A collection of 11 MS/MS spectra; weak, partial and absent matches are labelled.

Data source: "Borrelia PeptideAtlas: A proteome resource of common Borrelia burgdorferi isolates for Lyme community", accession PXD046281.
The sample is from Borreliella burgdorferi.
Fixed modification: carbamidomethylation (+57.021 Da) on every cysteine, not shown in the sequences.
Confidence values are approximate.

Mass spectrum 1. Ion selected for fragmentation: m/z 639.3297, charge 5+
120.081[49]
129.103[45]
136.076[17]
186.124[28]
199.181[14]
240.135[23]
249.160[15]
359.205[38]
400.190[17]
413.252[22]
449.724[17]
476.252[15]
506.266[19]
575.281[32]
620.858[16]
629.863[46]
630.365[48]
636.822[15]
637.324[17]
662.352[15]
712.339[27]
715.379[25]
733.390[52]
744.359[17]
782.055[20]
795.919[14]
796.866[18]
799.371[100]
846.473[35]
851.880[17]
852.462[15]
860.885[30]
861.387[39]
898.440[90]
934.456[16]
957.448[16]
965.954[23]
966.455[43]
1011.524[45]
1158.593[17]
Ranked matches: no reliable match

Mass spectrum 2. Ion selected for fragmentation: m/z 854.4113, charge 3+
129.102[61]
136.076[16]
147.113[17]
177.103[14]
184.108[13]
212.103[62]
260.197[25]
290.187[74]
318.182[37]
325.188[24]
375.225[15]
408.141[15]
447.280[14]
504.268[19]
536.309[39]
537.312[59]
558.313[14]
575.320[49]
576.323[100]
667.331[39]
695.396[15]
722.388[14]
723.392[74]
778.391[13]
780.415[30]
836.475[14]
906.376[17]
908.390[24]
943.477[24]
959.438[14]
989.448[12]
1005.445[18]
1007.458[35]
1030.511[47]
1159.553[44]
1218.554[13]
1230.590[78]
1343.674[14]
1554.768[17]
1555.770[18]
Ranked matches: not identified

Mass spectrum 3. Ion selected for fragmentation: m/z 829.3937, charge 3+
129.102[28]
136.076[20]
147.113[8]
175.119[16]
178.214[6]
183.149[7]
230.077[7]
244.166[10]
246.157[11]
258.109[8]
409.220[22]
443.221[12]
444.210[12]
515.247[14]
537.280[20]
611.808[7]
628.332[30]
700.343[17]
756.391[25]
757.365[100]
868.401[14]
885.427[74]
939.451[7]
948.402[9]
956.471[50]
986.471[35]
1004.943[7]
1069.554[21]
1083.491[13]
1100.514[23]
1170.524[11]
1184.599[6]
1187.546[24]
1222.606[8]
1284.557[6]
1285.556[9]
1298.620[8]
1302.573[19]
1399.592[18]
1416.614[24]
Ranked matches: unidentified

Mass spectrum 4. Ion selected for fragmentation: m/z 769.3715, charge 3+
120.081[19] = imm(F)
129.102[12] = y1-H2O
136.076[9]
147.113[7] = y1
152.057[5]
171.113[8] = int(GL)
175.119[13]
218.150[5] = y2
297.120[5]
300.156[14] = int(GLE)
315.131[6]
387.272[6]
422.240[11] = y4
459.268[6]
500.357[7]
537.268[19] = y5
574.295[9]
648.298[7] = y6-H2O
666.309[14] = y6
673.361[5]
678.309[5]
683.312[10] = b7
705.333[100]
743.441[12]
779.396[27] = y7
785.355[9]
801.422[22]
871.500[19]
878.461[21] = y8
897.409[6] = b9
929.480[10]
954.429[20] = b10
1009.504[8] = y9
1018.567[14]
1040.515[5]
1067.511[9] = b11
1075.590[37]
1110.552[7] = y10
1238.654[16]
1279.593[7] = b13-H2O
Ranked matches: {"GNSHSSIVDGLETMVLEN(+0.98)GFAK": "99%"}
Explained intensity: 42%

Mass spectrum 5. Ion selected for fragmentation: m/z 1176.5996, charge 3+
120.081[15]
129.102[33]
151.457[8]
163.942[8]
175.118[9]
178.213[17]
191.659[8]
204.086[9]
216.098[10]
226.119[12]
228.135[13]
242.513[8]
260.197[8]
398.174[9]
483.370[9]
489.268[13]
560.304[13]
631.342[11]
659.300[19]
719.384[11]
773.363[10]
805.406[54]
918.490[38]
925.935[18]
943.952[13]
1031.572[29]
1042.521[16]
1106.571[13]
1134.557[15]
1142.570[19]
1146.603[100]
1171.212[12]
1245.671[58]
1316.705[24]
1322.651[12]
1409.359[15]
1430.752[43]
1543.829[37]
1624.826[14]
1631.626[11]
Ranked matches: unknown

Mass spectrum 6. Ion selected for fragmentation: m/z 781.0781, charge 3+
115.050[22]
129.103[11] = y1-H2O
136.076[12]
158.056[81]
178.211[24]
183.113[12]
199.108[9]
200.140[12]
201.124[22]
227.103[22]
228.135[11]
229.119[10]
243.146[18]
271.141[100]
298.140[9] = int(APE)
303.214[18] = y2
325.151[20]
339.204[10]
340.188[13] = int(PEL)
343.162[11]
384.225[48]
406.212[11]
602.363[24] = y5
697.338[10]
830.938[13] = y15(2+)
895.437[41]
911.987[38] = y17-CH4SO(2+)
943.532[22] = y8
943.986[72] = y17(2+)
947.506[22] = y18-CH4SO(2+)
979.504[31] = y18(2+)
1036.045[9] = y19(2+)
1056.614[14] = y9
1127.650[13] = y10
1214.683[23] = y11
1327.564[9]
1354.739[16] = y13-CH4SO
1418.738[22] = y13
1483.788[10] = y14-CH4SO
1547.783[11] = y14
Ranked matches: {"(+42.01)-N(+0.98)IIAPELEGM(+15.99)SALNQVAIDRK": "99%"}
Explained intensity: 43%

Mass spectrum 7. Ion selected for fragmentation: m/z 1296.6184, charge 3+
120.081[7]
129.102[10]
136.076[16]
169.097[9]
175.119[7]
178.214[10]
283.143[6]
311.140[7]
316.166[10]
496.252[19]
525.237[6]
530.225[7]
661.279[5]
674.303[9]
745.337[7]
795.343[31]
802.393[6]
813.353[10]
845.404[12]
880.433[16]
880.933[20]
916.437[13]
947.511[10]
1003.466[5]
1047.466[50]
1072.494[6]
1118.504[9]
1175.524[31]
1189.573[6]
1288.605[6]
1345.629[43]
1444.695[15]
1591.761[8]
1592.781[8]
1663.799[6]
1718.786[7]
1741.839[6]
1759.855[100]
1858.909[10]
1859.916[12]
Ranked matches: no confident match

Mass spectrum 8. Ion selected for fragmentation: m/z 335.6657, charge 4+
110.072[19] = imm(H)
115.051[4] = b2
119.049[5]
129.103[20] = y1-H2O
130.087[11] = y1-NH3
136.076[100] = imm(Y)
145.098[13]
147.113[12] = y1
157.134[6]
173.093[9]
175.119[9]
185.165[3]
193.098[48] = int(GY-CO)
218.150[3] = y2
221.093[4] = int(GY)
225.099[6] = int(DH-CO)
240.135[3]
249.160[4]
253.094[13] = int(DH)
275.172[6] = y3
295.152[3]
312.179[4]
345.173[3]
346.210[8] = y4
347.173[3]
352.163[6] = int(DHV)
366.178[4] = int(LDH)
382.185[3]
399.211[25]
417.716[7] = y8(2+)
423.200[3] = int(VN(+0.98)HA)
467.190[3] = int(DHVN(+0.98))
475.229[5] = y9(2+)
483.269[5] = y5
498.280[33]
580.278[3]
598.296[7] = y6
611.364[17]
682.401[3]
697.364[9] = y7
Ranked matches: {"GGYLDHVN(+0.98)HAGAK": "99%"}
Explained intensity: 67%

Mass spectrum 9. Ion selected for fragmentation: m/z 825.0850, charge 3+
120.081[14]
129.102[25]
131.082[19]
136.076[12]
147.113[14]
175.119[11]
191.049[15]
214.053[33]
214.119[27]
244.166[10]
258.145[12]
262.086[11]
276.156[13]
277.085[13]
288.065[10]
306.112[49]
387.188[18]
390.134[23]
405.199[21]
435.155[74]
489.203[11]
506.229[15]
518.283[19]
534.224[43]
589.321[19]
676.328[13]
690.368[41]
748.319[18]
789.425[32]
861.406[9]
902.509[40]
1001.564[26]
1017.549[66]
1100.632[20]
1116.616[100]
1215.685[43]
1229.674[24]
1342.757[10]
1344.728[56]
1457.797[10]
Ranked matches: no peptide assigned

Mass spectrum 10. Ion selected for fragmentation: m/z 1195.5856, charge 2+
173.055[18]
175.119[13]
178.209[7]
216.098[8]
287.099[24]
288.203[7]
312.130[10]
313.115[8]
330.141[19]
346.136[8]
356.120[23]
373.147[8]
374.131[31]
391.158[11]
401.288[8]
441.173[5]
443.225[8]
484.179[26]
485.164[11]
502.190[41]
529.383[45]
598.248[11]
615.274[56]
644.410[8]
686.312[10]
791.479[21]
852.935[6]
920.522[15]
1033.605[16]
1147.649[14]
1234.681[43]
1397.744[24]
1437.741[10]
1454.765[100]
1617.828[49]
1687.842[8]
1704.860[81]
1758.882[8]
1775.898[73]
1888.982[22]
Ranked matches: no confident match

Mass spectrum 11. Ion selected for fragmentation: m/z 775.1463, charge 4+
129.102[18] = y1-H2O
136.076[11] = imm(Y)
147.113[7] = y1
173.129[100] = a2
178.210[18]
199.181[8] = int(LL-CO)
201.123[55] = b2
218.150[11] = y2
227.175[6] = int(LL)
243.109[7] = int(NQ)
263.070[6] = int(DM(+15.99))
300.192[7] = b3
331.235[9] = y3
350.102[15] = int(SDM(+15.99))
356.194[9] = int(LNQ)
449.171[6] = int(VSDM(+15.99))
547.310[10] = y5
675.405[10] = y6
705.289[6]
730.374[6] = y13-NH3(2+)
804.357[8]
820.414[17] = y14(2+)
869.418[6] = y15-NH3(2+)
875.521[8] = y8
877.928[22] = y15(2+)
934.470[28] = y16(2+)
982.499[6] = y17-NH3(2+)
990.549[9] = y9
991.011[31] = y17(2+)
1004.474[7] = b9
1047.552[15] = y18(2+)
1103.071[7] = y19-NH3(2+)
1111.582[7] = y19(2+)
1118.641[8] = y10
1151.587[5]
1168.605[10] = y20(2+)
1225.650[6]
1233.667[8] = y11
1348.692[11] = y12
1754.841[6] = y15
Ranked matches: {"SIVSDM(+15.99)LNQLLLDYQDDKDSIKTDIAK": "99%"}
Explained intensity: 92%